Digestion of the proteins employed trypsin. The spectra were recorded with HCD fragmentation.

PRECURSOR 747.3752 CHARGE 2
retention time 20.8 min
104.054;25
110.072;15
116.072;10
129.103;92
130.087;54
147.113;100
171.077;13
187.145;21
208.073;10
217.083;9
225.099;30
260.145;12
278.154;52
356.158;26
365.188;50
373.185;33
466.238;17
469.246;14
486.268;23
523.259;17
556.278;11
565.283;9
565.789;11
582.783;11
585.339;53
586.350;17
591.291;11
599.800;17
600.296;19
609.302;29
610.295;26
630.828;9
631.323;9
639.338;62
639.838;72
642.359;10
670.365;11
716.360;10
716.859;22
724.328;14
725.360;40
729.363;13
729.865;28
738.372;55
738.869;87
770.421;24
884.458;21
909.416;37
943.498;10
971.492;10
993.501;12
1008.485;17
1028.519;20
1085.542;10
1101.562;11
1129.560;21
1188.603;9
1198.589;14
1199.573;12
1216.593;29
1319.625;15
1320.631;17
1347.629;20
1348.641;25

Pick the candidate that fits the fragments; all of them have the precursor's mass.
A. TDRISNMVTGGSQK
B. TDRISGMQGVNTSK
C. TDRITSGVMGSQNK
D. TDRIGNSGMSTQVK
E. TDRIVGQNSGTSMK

Chosen: E (TDRIVGQNSGTSMK).

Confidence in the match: 0.99
Identified fragments: 147.113: y(1); 129.103: y(1)-H2O; 738.869: prec-NH3^2; 639.838: y(12)^2 isotope; 639.338: y(12)^2; 738.372: prec-H2O^2; 130.087: y(1)-NH3; 585.339: b(5); 278.154: y(2); 365.188: y(3); 909.416: y(9); 373.185: b(3); 1216.593: b(12); 610.295: y(6); 356.158: b(3)-NH3; 104.054: Imm-M; 1348.641: b(13) isotope; 770.421: b(7); 486.268: b(4); 884.458: b(8); 1129.560: b(11); 1347.629: b(13); 1028.519: b(10); 600.296: b(12)-NH3^2; 466.238: y(4); 523.259: y(5); 599.800: b(12)-H2O^2; 1008.485: y(10); 724.328: y(7); 469.246: b(4)-NH3; 1198.589: b(12)-H2O; 260.145: y(2)-H2O; 1199.573: b(12)-NH3; 565.789: b(11)^2 isotope; 556.278: b(11)-H2O^2; 642.359: b(6); 971.492: b(9); 943.498: a(9); 1188.603: a(12); 630.828: y(12)-NH3^2; 565.283: b(11)^2; 217.083: b(2)